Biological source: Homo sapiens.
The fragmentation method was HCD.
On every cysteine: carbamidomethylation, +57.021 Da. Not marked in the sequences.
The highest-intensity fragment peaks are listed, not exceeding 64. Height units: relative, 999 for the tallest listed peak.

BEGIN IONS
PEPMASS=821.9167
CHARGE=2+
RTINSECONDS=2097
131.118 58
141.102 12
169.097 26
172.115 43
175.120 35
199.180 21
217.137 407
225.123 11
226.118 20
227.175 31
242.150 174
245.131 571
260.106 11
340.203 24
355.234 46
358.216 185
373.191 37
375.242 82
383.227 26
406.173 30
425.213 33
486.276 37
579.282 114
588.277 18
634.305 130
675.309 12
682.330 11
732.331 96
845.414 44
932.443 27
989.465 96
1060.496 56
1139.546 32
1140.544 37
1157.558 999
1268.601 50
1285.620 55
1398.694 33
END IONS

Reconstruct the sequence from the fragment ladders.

A neutral mass of 1641.819 Da follows from the precursor at m/z 821.9167 with charge 2+.

y ladder, read from the C-terminal end, beginning with water plus a proton (19.018):
y1 175.120: +156.102 = R
y3 425.213: +250.093 = possibly S + Y (order not shown)
y4 588.277: +163.064 = Y
y5 675.309: +87.032 = S
y6 732.331: +57.022 = G
y7 845.414: +113.083 = L/I
y8 932.443: +87.029 = S
y9 989.465: +57.022 = G
y10 1060.496: +71.031 = A
y11 1157.558: +97.062 = P
y12 1285.620: +128.062 = Q
y13 1398.694: +113.074 = L/I
MH+ - last y ion: 244.13 = possibly F + P, or L/I + M (order not shown)

b ions read from the N-terminal end; the starting point is a proton (1.007):
b2 245.131: +244.124 = possibly F + P, or L/I + M (order not shown)
b3 358.216: +113.085 = L/I
b4 486.276: +128.060 = Q

Reading, N- to C-terminus: <gap 244.124>LQPAGSLGSY<gap 250.093>R (unresolved stretches are given as masses). L stands for leucine or isoleucine, which have the same mass.

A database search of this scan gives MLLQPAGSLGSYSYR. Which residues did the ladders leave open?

Gap 244.124 -> ML (244.125)
Gap 250.093 -> SY (250.095)
Its calculated mass is 1641.818 Da, and the precursor gives 1641.819.

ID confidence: high, 99%
Fragment matches:
m/z 1157.558: y11
m/z 245.131: b2
m/z 217.137: a2
m/z 358.216: b3
m/z 242.150: internal LQ
m/z 634.305: y12-18^2
m/z 579.282: y11^2
m/z 732.331: y6
m/z 989.465: y9
m/z 1060.496: y10
m/z 1285.620: y12
m/z 1268.601: y12-17
m/z 355.234: internal LLQ
m/z 845.414: y7
m/z 486.276: b4
m/z 1140.544: y11-18+i
m/z 175.120: y1
m/z 425.213: y3
m/z 1398.694: y13
m/z 1139.546: y11-18
m/z 227.175: internal LL
m/z 932.443: y8
m/z 169.097: internal PA
m/z 340.203: b3-18
m/z 199.180: internal LL-28
m/z 226.118: internal QP
m/z 588.277: y4
m/z 675.309: y5
m/z 141.102: internal PA-28